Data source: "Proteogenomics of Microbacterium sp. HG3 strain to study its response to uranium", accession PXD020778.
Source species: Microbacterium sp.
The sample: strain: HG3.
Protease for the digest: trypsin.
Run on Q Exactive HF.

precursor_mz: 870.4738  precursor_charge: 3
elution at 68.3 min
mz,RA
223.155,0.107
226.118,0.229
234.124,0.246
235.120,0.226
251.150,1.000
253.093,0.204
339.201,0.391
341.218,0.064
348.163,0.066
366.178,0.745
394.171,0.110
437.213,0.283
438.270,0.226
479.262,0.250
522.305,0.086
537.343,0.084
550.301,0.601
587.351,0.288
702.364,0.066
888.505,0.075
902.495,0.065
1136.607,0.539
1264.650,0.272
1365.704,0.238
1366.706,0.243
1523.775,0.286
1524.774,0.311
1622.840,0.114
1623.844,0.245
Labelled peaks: 251.150 = b2, 366.178 = b3, 550.301 = b5, 1136.607 = y10, 339.201 = internal LAPG, 1524.774 = y15 iso1, 587.351 = y5, 1523.775 = y15, 437.213 = internal HDLA, 1264.650 = y12, 479.262 = b4, 1366.706 = y13 iso1, 1365.704 = y13, 226.118 = internal APG, 235.120 = internal PH, 438.270 = internal PGALV, 253.093 = internal HD, 1622.840 = y16, 223.155 = a2, 522.305 = a5, 537.343 = internal PGALVV, 888.505 = b9, 702.364 = y6, 348.163 = b3-18, 902.495 = y8, 341.218 = internal GALV
Top candidate: LHDLAPGALVVSATGAPHTVDAEVLR (near certain, 99%)
Theoretical neutral mass: 2608.3973 Da
Precursor mass error: +0.9 ppm
Share of listed intensity explained: 92%
Cleavages seen: 13 of 25
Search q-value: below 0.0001
Order not shown by the fragments: L1-H2, P6-L9, S12-A13, G15-A16, P17-H18, T19-V20, A22-R26